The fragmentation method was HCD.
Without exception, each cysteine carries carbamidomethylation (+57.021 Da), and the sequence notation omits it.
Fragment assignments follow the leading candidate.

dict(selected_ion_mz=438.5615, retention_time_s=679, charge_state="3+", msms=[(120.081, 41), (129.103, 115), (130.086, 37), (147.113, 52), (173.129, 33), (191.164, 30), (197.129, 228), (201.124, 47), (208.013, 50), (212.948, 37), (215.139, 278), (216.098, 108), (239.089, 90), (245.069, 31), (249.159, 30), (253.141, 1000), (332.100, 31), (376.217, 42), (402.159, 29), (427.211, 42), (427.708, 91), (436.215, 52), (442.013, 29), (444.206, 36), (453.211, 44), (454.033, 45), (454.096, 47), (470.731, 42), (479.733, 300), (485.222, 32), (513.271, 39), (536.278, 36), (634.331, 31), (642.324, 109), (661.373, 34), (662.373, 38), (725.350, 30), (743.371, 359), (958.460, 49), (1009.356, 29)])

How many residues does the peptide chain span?
Length: 12 residues.

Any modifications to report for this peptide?
No, nothing to report.

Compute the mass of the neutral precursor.
1312.663 Da. Working: subtract the proton mass 1.00728 from the m/z, then multiply by 3.

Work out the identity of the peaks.
y1 +K (147.11); y4 +TGA (376.22); y5 +H (513.27); y6 +E (642.32); y7 +T (743.37); y8^2 +Q (436.22); y9 +S (958.46); y9^2 (479.73); y10^2 +L (536.28); y1-H2O (129.10); y1-NH3 (130.09); y2-NH3 (201.12); y7-H2O (725.35); y8-H2O^2 (427.21); y8-NH3^2 (427.71); y9-H2O^2 (470.73); a2 (215.14); int SQ (216.10)

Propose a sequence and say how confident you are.
ELLSQTEHTGAK (prob. 99%)

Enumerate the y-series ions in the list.
y1, y4, y5, y6, y7, y8, y9 and y10.

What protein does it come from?
Uncharacterized protein C8orf58 (C8orf58, Q8NAV2), residues 247 to 258.

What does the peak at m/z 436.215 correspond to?
The peak at m/z 436.215 is y8^2: the last 8 residues (QTEHTGAK), charge 2+.